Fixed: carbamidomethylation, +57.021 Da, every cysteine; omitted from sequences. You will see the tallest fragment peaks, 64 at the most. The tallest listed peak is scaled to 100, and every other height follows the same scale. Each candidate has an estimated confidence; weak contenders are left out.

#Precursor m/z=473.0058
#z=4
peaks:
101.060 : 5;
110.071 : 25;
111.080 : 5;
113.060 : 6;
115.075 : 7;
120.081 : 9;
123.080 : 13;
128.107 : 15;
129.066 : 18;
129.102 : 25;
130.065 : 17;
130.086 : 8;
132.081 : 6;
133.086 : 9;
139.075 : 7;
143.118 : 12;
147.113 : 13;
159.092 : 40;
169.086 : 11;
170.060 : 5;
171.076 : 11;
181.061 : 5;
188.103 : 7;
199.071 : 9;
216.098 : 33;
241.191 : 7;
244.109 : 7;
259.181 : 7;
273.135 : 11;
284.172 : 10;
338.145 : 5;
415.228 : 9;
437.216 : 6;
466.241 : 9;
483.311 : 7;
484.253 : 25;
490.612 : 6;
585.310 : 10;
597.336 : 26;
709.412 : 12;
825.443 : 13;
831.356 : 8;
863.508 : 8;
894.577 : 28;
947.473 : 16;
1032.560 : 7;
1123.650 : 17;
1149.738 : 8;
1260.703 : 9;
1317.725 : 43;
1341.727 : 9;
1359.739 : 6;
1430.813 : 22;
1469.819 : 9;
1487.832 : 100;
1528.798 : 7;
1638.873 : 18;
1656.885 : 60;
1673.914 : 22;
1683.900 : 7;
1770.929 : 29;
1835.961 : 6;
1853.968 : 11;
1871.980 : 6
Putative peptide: TNWGIGHGLKDILEAHK
Match confidence: 99%
Mods: none
Elemental formula: C85H133N25O24
Theoretical neutral mass: 1887.9955 Da
Precursor mass error: -0.8 ppm
Intensity explained: 60%
Bonds covered: 11 of 16
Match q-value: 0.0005
From protein: Photosystem I P700 chlorophyll a apoprotein A1 (psaA, Q3C1H8)
Marked peaks:
imm H: 110.071
y1-H2O: 129.102
y1-NH3: 130.086
y1: 147.113
imm W: 159.092
a2: 188.103
b2-NH3: 199.071
b2: 216.098
internal-WG: 244.109
y2: 284.172
internal-EAH: 338.145
y4-H2O: 466.241
y4: 484.253
y5: 597.336
y7: 825.443
y10: 1123.650
y11: 1260.703
y12: 1317.725
y13: 1430.813
y14-H2O: 1469.819
y14: 1487.832
y15-NH3: 1656.885
y15: 1673.914
y16-NH3: 1770.929

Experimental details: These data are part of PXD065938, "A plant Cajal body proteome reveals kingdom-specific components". This sample is of Nicotiana benthamiana origin. The sample: material: leaf nuclear fractions and isolated Cajal bodies; extract: fluorescence-activated sorted nuclei and particles, crosslink reversed; method: label-free, Orbitrap Exploris 480, top20 HCD; pooled peak list. Protein digestion was performed with trypsin. The software merged each recognised isotope cluster into one peak at charge 1.